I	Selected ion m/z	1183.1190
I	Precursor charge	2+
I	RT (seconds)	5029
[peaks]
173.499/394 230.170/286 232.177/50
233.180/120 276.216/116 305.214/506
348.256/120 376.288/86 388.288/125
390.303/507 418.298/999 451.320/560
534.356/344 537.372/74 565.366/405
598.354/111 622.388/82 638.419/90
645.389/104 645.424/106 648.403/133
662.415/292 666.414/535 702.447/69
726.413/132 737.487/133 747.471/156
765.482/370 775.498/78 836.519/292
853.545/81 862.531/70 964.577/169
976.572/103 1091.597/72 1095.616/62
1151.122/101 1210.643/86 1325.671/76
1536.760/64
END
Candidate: (tmtpro)-IFTVAQMDDNSIQM(ox)K(tmtpro) (99%)
Modifications: a TMTpro tag on the N-terminus, oxidation on M14 and a TMTpro tag on K15
Molecular formula: C90[13C]14H171N21[15N]4O32S2
Monoisotopic mass: 2364.2314 Da
Precursor mass error: -3.4 ppm
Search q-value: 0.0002
Neutral mass: 2364.223 Da
Residues the ladder does not order: N10-I12
Peak identities:
451.32: y1
598.35: y2
726.41: y3
418.30: b1
565.37: b2
666.41: b3
765.48: b4
836.52: b5
964.58: b6
1095.62: b7
1210.64: b8
1325.67: b9
534.36: y2-CH4SO
662.42: y3-CH4SO
775.50: y4-CH4SO
862.53: y5-CH4SO
976.57: y6-CH4SO
1091.60: y7-CH4SO
1536.76: y11-CH4SO
648.40: b3-H2O
747.47: b4-H2O
390.30: a1
537.37: a2
638.42: a3
737.49: a4
1151.12: parent-CH4SO^2
305.21: cleaved tag

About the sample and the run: Sampled organism(s): Rattus norvegicus. Sample conditions: material: whole brain. Digest: trypsin. Spectra from Orbitrap Fusion, fragmentation method HCD.